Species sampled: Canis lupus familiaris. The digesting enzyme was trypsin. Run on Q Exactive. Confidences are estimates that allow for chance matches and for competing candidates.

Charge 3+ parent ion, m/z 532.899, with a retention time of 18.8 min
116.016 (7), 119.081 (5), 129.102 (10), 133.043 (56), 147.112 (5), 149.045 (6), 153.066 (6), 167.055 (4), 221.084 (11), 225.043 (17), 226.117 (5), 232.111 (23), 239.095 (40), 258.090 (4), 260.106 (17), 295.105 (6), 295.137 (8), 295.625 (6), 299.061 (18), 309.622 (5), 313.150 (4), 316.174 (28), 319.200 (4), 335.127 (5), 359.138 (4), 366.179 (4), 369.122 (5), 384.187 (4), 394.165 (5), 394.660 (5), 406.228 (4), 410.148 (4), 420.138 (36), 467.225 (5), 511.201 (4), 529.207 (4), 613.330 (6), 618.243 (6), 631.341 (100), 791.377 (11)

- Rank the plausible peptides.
  C[Carbamidomethyl]VC[Carbamidomethyl]PTSTC[Carbamidomethyl]PGASATK
Conf.: 0.99

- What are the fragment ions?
  147.112 (y_1), 319.200 (y_3), 406.228 (y_4), 631.341 (y_7), 316.174 (y_7^2+), 791.377 (y_8), 260.106 (b_2), 420.138 (b_3), 618.243 (b_5), 129.102 (y_1-H2O), 613.330 (y_7-H2O), 133.043 (a_1), 232.111 (a_2), 226.117 (int PGA), 258.090 (int C[Carbamidomethyl]P), 313.150 (int PGAS), 359.138 (int C[Carbamidomethyl]PT), 384.187 (int PGASA)

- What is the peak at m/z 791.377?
  The peak at m/z 791.377 is y_8: the last 8 residues (CPGASATK), charge 1+.

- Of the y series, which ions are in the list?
  y1, y3, y4, y7 and y8.

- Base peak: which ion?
  mz=631.341; ion=y_7; description=the last 7 residues (PGASATK), charge 1+